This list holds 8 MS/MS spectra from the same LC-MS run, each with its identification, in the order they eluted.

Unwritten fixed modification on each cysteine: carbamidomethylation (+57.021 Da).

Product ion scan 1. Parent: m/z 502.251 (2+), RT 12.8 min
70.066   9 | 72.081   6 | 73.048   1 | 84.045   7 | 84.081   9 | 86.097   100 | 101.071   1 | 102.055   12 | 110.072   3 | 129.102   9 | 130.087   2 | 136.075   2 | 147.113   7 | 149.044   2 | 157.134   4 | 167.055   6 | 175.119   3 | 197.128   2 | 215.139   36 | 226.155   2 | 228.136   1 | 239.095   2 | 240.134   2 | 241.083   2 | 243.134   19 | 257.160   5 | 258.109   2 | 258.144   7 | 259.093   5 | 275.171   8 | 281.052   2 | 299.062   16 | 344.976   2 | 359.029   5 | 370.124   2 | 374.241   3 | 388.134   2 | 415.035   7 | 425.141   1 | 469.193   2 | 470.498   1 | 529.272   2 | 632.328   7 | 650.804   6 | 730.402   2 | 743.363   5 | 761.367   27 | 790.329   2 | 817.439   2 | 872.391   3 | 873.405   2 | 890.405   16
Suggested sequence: IEEEEVQK (prob. 99%)
Chemical formula: C42H70N10O18
Assigned peaks: 72.081 [imm(V)], 84.045 [imm(E-H2O)], 84.081 [imm(K-NH3)], 86.097 [imm(L/I)], 101.071 [imm(Q)], 102.055 [imm(E)], 129.102 [y1-H2O], 130.087 [y1-NH3], 147.113 [y1], 215.139 [a2], 228.136 [internal VQ], 241.083 [internal EE-H2O], 243.134 [b2], 257.160 [y2-H2O], 258.144 [y2-NH3], 259.093 [internal EE], 275.171 [y2], 370.124 [internal EEE-H2O], 374.241 [y3], 388.134 [internal EEE], 632.328 [y5], 743.363 [y6-H2O], 761.367 [y6], 872.391 [y7-H2O], 890.405 [y7]

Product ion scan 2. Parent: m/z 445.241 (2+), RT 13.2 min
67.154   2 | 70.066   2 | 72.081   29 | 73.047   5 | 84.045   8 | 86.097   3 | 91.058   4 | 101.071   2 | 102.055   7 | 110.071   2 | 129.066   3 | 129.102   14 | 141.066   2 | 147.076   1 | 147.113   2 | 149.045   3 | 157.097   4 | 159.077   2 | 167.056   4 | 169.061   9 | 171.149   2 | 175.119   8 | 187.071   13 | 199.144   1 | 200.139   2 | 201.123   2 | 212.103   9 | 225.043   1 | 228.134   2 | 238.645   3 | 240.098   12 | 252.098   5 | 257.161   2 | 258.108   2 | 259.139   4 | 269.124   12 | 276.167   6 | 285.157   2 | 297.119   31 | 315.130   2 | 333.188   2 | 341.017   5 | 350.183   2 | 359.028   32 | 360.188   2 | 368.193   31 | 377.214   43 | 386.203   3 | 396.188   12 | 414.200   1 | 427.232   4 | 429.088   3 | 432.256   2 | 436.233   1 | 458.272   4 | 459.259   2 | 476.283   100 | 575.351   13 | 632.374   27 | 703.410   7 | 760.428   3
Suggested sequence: EGAGVVTTR (prob. 99%)
Chemical formula: C36H64N12O14
Assigned peaks: 72.081 [imm(V)], 84.045 [imm(E-H2O)], 101.071 [internal GA-CO], 102.055 [a1], 129.066 [internal GA], 129.102 [internal GV-CO], 157.097 [internal GV], 159.077 [a2], 169.061 [b2-H2O], 171.149 [internal VV-CO], 175.119 [y1], 187.071 [b2], 199.144 [internal VV], 201.123 [internal VT], 228.134 [internal AGV], 238.645 [y4++], 240.098 [b3-H2O], 258.108 [b3], 259.139 [y2-NH3], 276.167 [y2], 285.157 [internal GAGV], 297.119 [b4-H2O], 315.130 [b4], 360.188 [y3-NH3], 377.214 [y3], 386.203 [a5], 396.188 [b5-H2O], 414.200 [b5], 436.233 [parent-H2O++], 458.272 [y4-H2O], 459.259 [y4-NH3], 476.283 [y4], 575.351 [y5], 632.374 [y6], 703.410 [y7], 760.428 [y8]

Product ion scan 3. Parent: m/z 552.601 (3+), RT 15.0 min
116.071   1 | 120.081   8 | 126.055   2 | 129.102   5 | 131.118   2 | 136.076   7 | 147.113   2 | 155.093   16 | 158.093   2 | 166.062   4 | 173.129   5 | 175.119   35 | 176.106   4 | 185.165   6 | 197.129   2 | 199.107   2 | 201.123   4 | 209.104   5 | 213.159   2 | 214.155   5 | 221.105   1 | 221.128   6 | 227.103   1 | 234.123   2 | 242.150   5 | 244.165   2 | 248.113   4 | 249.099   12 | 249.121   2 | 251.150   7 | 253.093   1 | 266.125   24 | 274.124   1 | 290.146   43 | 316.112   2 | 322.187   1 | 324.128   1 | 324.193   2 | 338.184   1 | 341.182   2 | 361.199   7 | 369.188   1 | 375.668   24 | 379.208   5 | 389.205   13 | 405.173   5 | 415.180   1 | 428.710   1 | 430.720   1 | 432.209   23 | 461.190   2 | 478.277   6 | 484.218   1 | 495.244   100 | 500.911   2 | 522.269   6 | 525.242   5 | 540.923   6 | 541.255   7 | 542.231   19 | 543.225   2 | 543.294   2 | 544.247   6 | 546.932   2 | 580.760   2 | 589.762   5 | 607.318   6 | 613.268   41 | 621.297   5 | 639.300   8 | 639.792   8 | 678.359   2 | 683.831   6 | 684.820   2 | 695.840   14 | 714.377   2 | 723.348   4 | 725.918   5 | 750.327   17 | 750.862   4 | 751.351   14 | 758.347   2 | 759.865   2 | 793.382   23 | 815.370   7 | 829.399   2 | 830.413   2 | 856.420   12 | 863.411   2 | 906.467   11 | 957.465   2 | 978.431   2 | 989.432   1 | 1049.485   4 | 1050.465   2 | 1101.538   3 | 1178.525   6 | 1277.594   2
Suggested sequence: HQLVEADIHAHDDR (prob. 99%)
Chemical formula: C69H106N24O24
Assigned peaks: 158.093 [y1-NH3], 175.119 [y1], 185.165 [internal LV-CO], 209.104 [internal HA], 213.159 [internal LV], 214.155 [internal QL-CO], 242.150 [internal QL], 248.113 [b2-H2O], 249.099 [b2-NH3], 251.150 [internal IH], 253.093 [internal HD], 266.125 [b2], 290.146 [y2], 316.112 [internal EAD], 322.187 [internal IHA], 324.128 [internal AHD], 361.199 [b3-H2O], 375.668 [y6++], 379.208 [b3], 405.173 [y3], 415.180 [internal VEAD], 432.209 [y7++], 461.190 [internal HAHD], 478.277 [b4], 522.269 [b9++], 525.242 [y9++], 542.231 [y4], 580.760 [y10-H2O++], 589.762 [y10++], 607.318 [b5], 613.268 [y5], 639.300 [y11++], 678.359 [b6], 683.831 [b12++], 695.840 [y12++], 750.327 [y6], 750.862 [y13-H2O++], 751.351 [y13-NH3++], 759.865 [y13++], 793.382 [b7], 863.411 [y7], 906.467 [b8], 978.431 [y8], 1049.485 [y9], 1178.525 [y10], 1277.594 [y11]

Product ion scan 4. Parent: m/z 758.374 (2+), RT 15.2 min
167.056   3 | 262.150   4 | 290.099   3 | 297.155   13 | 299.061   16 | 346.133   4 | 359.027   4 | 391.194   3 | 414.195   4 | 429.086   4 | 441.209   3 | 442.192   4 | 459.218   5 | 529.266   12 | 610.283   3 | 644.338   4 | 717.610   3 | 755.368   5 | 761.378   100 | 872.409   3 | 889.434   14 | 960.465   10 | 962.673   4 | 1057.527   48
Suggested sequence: LSGSNPAQPSSVESR (prob. 90%)
Chemical formula: C61H102N20O25
Assigned peaks: 262.150 [y2], 297.155 [internal PAQ], 346.133 [internal SGSN], 391.194 [y3], 441.209 [b5-H2O], 442.192 [b5-NH3], 459.218 [b5], 529.266 [y10++], 610.283 [b7-NH3], 755.368 [b8], 761.378 [y7], 872.409 [y8-NH3], 889.434 [y8], 960.465 [y9], 1057.527 [y10]

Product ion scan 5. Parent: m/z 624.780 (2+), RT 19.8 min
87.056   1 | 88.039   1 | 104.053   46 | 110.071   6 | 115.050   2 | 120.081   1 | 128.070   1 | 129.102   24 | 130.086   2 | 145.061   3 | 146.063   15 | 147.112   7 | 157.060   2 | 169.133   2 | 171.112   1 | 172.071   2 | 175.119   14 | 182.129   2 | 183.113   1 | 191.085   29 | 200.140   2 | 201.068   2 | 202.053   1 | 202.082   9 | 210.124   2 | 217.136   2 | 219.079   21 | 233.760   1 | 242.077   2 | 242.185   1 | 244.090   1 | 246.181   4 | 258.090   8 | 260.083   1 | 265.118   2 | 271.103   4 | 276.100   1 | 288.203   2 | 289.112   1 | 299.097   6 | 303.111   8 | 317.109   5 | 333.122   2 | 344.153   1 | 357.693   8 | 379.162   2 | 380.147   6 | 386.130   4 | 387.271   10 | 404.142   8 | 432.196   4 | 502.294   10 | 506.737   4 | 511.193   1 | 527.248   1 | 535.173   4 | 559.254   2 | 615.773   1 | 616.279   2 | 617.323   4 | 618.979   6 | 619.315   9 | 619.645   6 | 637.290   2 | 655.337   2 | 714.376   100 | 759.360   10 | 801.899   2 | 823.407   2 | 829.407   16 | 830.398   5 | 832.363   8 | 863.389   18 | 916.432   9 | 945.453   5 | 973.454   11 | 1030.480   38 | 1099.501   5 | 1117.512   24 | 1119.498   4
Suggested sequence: MSGGSDPDDVIR (prob. 99%)
Chemical formula: C49H81N15O21S
Assigned peaks: 87.056 [internal GG-CO], 88.039 [imm(D)], 104.053 [imm(M)], 115.050 [internal GG], 145.061 [internal SG], 175.119 [y1], 191.085 [a2], 201.068 [b2-H2O], 202.082 [internal SGG], 219.079 [b2], 258.090 [b3-H2O], 276.100 [b3], 288.203 [y2], 289.112 [internal SGGS], 317.109 [internal GGSD], 333.122 [b4], 357.693 [y6++], 387.271 [y3], 502.294 [y4], 506.737 [y10-H2O++], 559.254 [y11++], 615.773 [parent-H2O++], 616.279 [parent-H2O++ isotope], 617.323 [y5], 714.376 [y6], 829.407 [y7], 916.432 [y8], 973.454 [y9], 1030.480 [y10], 1099.501 [y11-H2O], 1117.512 [y11]

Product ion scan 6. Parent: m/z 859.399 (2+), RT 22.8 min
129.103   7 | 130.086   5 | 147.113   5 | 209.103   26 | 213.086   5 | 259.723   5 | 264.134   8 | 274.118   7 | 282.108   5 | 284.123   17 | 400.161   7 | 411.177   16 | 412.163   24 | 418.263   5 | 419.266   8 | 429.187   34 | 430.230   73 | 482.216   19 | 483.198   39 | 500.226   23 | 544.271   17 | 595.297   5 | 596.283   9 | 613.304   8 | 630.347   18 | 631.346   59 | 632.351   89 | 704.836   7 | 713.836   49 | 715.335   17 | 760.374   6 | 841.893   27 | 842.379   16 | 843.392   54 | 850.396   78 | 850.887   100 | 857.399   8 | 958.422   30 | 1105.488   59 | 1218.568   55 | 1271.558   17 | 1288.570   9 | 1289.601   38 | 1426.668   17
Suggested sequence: QYHALFDGAGNNPGEK (prob. 99%)
Chemical formula: C75H108N22O25
Assigned peaks: 129.103 [y1-H2O], 130.086 [y1-NH3], 147.113 [y1], 209.103 [internal HA], 264.134 [a2], 274.118 [b2-H2O], 284.123 [internal PGE], 411.177 [b3-H2O], 412.163 [b3-NH3], 429.187 [b3], 430.230 [y4], 482.216 [b4-H2O], 483.198 [b4-NH3], 500.226 [b4], 544.271 [y5], 595.297 [b5-H2O], 596.283 [b5-NH3], 613.304 [b5], 704.836 [y14-H2O++], 713.836 [y14++], 715.335 [y7], 760.374 [b6], 843.392 [y9], 850.396 [parent-H2O++], 850.887 [parent-NH3++], 857.399 [b7-H2O], 958.422 [y10], 1105.488 [y11], 1218.568 [y12], 1288.570 [b12], 1289.601 [y13], 1426.668 [y14]

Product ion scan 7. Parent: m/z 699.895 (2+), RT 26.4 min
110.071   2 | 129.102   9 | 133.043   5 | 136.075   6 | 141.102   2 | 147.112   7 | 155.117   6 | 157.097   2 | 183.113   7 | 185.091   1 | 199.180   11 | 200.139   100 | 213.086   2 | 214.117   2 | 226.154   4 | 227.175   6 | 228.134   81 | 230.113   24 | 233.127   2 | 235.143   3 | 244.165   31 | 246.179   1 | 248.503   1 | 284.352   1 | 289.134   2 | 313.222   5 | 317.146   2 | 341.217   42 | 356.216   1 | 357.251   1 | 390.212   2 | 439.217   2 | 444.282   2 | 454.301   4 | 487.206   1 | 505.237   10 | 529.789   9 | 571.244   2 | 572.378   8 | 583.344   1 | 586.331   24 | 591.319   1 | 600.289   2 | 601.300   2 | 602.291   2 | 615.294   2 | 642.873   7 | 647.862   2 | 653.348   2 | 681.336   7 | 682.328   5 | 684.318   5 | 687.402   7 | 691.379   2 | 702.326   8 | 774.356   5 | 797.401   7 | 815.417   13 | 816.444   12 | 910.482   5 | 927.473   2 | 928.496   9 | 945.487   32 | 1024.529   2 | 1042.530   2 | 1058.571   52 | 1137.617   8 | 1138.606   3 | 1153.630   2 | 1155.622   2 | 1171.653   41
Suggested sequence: NIIIEEDKSLPK (prob. 99%)
Chemical formula: C62H107N15O21
Assigned peaks: 129.102 [y1-H2O], 147.112 [y1], 199.180 [internal II-CO], 200.139 [a2], 226.154 [y2-H2O], 227.175 [internal II], 228.134 [b2], 244.165 [y2], 313.222 [a3], 341.217 [b3], 356.216 [internal IIE], 357.251 [y3], 444.282 [y4], 454.301 [b4], 487.206 [internal IEED], 529.789 [y9++], 572.378 [y5], 583.344 [b5], 586.331 [y10++], 642.873 [y11++], 687.402 [y6], 691.379 [parent-NH3++], 816.444 [y7], 927.473 [y8-H2O], 945.487 [y8], 1024.529 [b9-H2O], 1042.530 [b9], 1058.571 [y9], 1137.617 [b10-H2O], 1138.606 [b10-NH3], 1155.622 [b10], 1171.653 [y10]

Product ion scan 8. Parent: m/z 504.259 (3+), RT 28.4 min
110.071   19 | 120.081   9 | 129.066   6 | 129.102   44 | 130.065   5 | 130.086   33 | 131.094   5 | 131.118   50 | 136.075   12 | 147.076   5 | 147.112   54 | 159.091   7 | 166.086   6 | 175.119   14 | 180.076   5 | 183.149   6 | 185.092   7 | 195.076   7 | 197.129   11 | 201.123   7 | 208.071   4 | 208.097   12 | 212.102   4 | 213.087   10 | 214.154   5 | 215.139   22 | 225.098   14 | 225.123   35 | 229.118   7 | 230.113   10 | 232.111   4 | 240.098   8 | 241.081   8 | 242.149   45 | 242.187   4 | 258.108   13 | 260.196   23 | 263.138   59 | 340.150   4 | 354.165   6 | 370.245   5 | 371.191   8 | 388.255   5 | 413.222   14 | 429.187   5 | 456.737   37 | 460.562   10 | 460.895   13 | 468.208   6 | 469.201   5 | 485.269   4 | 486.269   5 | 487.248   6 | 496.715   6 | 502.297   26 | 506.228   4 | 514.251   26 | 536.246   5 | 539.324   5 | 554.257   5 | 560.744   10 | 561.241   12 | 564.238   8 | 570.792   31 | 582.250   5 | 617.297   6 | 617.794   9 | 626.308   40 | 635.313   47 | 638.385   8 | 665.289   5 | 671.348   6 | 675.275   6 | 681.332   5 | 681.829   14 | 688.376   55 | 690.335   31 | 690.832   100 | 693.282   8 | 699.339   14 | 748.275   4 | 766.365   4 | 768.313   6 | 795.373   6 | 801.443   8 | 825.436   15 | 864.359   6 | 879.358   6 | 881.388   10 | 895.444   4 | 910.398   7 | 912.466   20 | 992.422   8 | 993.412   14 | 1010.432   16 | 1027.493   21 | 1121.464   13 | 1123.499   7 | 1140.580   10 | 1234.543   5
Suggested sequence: IQELDSHWNQLK (prob. 99%)
Chemical formula: C67H103N19O21
Assigned peaks: 110.071 [imm(H)], 129.102 [y1-H2O], 130.086 [y1-NH3], 147.112 [y1], 159.091 [imm(W)], 201.123 [internal LD-CO], 214.154 [a2], 225.098 [internal SH], 225.123 [b2-NH3], 229.118 [internal LD], 230.113 [internal QE-CO], 240.098 [internal QE-H2O], 242.149 [b2], 242.187 [y2-H2O], 258.108 [internal QE], 260.196 [y2], 354.165 [b3-NH3], 370.245 [y3-H2O], 371.191 [b3], 388.255 [y3], 413.222 [y6++], 429.187 [internal WNQ], 456.737 [y7++], 485.269 [y4-NH3], 502.297 [y4], 514.251 [y8++], 570.792 [y9++], 626.308 [y10-H2O++], 635.313 [y10++], 671.348 [y5-NH3], 688.376 [y5], 690.335 [y11-H2O++], 690.832 [y11-NH3++], 699.339 [y11++], 825.436 [y6], 895.444 [y7-NH3], 912.466 [y7], 1027.493 [y8], 1140.580 [y9], 1234.543 [b10-NH3]

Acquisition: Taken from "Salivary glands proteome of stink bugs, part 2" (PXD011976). Sampled organism(s): Nezara viridula. Proteins were proteolysed with trypsin. Data were collected on Q Exactive Plus.